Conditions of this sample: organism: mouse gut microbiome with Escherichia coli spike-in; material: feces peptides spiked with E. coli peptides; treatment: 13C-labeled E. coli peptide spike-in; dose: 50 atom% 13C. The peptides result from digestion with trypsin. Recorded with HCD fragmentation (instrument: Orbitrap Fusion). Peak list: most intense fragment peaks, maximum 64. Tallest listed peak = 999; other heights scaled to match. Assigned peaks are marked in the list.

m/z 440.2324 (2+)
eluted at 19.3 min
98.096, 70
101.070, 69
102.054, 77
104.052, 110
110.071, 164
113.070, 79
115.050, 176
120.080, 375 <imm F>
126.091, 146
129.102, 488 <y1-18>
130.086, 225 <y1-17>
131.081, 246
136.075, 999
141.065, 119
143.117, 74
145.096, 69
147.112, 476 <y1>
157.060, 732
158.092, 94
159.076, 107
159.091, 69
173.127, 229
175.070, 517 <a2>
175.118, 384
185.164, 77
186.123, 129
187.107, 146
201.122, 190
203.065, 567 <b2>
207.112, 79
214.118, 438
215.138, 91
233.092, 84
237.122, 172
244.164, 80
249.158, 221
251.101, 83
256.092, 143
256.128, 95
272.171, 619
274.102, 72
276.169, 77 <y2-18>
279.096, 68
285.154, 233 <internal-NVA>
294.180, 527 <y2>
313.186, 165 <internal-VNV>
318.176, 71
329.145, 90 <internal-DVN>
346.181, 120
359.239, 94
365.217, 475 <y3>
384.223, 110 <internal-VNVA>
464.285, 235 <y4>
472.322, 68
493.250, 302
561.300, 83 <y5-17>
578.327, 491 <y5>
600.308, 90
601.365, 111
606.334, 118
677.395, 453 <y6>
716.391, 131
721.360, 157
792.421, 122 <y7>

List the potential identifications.
SDVNVAFK
Reliability: high
Lower-ranked matches: nothing close

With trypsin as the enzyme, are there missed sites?
No site was missed.